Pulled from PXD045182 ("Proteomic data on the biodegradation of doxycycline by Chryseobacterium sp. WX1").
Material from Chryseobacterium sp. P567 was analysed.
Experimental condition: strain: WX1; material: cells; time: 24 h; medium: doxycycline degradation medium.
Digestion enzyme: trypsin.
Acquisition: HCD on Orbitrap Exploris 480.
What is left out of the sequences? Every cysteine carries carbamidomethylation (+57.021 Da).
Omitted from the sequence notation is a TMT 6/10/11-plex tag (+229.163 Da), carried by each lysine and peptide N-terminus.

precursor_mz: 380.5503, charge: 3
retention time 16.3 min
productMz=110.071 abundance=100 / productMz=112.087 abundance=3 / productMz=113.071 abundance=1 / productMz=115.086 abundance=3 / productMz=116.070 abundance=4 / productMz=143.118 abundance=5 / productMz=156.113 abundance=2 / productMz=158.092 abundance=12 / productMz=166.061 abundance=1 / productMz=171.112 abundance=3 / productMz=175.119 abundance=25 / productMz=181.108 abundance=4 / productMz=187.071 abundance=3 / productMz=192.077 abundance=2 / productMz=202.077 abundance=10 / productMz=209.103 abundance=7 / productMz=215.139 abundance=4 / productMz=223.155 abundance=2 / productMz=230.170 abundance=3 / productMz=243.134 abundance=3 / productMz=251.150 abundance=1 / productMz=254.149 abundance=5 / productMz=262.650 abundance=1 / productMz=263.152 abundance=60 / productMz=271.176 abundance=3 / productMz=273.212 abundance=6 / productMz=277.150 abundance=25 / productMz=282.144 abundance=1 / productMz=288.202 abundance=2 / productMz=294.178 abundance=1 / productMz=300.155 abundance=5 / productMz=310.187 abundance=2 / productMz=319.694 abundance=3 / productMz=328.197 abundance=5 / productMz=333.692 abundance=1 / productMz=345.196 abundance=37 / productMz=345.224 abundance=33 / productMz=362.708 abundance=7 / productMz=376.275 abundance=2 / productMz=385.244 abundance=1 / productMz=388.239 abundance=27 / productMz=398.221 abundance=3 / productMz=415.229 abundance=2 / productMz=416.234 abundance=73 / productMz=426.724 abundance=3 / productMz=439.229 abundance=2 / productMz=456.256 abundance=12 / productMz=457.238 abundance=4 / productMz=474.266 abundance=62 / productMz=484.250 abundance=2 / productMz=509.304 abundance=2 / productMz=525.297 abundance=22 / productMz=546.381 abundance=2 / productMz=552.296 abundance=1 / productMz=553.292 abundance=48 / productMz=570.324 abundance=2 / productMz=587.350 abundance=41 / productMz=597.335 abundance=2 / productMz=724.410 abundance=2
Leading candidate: DAHIEGIR (almost certain)
Modifications: only the fixed ones | Elemental formula: C46[13C]4H83N14[15N]O15 | Calculated monoisotopic mass: 1138.6298 Da | Intensity explained: 83%
What each peak is:
y1	175.12
y2	288.20
y3	345.22
y4	474.27
y5	587.35
y5^2	294.18
y6	724.41
y6^2	362.71
b1	345.20
b2	416.23
b3	553.29
b3^2	277.15
b4^2	333.69
b6^2	426.72
y1-NH3	158.09
y2-NH3	271.18
y3-NH3	328.20
y4-H2O	456.26
y4-NH3	457.24
y5-NH3	570.32
a2	388.24
a3	525.30
int(GI-CO)	143.12
int(GI)	171.11
int(AH-CO)	181.11
int(EG)	187.07
int(AH)	209.10
int(IE-CO)	215.14
int(HI-CO)	223.16
int(IE)	243.13
int(HI)	251.15
int(IEG-H2O)	282.14
int(IEG)	300.16
H immonium	110.07
R-NH3 immonium	112.09
tag ion	230.17